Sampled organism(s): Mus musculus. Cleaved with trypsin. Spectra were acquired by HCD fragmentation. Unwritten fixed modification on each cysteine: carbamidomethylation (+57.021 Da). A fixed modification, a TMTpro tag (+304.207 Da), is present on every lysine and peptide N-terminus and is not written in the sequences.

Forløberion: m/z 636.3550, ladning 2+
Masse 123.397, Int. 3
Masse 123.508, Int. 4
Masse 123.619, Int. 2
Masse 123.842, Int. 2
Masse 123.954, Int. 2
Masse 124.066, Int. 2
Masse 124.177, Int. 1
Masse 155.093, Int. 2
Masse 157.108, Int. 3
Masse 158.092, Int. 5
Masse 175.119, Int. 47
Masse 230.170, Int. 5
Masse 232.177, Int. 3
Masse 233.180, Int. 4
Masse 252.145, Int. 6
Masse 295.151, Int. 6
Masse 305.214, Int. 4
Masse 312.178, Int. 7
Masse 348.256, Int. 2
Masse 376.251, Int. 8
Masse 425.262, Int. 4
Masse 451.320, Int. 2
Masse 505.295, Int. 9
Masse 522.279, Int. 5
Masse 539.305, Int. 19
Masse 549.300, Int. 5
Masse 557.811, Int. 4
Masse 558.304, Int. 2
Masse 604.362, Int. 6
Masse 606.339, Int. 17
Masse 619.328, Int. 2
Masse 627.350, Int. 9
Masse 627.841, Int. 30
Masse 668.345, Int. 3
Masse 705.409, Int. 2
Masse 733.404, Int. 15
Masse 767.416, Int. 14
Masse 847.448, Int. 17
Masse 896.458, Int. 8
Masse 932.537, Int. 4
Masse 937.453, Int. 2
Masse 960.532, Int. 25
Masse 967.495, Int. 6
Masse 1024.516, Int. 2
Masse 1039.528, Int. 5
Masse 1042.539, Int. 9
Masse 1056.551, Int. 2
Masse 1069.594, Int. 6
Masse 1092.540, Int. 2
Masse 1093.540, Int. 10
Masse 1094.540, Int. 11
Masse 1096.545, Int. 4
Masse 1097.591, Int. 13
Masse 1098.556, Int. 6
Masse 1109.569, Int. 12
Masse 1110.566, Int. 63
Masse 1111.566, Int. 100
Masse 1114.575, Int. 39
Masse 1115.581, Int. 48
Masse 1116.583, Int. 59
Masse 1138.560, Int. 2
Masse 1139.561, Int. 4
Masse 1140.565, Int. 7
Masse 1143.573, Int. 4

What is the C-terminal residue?
Arginine (R)

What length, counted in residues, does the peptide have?
It has 8 residues.

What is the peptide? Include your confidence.
* AEVENLHR, probability 0.99

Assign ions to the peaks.
y1-H2O 157.108, y1-NH3 158.092, y1 175.119, y2-NH3 295.151, tag ion 305.214, y2 312.178, a1 348.256, b1 376.251, y3 425.262, b2 505.295, y4-NH3 522.279, y4 539.305, b7++ 549.300, b3 604.362, p-H2O++ 627.350, p-NH3++ 627.841, y5 668.345, a4 705.409, b4 733.404, y6 767.416, b5 847.448, y7 896.458, a6 932.537, b6 960.532, a7 1069.594, b7 1097.591

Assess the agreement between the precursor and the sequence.
Taking 636.3550 as the calculated m/z, the error equals 0.0 ppm.

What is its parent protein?
Myelin-oligodendrocyte glycoprotein (Mog, Q61885), residues 187 to 194.

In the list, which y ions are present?
y1, y2, y3, y4, y5, y6 and y7.

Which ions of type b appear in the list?
b1, b2, b3, b4, b5, b6 and b7.